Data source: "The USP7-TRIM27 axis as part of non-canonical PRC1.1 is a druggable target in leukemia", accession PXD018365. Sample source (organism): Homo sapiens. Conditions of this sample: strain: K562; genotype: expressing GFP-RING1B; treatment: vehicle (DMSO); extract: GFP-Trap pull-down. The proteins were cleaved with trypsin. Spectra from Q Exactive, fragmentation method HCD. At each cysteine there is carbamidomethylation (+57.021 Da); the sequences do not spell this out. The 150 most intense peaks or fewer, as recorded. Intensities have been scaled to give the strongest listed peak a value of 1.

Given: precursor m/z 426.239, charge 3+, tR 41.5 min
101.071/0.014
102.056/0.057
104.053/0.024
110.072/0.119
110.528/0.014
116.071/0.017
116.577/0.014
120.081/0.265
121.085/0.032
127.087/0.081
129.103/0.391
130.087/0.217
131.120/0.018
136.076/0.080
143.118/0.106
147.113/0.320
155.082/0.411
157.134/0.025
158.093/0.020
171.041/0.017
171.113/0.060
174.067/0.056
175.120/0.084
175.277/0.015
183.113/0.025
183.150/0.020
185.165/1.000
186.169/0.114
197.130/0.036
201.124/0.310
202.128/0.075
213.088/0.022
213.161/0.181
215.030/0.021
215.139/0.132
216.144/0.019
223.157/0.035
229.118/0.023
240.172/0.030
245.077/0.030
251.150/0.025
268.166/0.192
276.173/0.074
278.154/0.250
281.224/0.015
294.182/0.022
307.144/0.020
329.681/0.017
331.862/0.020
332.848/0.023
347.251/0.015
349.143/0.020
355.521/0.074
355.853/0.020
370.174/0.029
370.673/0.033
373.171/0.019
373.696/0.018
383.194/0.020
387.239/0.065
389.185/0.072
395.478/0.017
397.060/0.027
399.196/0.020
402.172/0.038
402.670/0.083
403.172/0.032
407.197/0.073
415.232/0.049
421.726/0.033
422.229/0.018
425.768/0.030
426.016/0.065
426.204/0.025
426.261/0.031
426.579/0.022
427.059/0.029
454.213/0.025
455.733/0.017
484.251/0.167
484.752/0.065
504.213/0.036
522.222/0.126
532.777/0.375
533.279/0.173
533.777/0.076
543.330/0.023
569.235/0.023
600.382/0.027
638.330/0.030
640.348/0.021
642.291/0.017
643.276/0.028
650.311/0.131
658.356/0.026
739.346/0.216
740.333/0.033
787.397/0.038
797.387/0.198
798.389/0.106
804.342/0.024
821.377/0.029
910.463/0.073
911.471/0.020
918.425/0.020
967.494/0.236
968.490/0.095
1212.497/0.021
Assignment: LVPGLFKDEMK
Reliability: high
Other possibilities: n/a
Theoretical neutral mass: 1275.6897 Da | Intensity explained: 71% | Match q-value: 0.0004 | Protein: Polycomb group RING finger protein 2 (PCGF2, P35227) | Residues: 82-92 | Precursor neutral mass: 1275.695 Da | Residues the ladder does not order: L1-V2
Peak identities: 185.165 a2+; 155.082 PG internal; 129.103 y1-H2O+; 532.777 y9++; 147.113 y1+; 120.081 imm F; 278.154 y2+; 967.494 y8+; 130.087 y1-NH3+; 797.387 y6+; 268.166 PGL internal; 213.161 b2+; 533.279 y9++ iso1; 484.251 y8++; 650.311 y5+; 522.222 y4+; 186.169 a2+ iso1; 798.389 y6+ iso1; 143.118 GL-CO internal; 968.490 y8+ iso1; 127.087 PG-CO internal; 533.777 y9++ iso2; 355.521 y9+++; 276.173 FK internal; 407.197 y3+; 910.463 y7+; 389.185 y3-H2O+; 484.752 y8++ iso1; 171.113 GL internal; 102.056 imm E; 415.232 PGLF internal; 504.213 y4-H2O+; 197.130 VP internal; 121.085 imm F iso1; 245.077 DE internal; 658.356 PGLFKD internal; 104.053 imm M; 543.330 PGLFK internal; 399.196 y6++; 911.471 y7+ iso1; 355.853 y9+++ iso1; 373.171 KDE internal; 455.733 y7++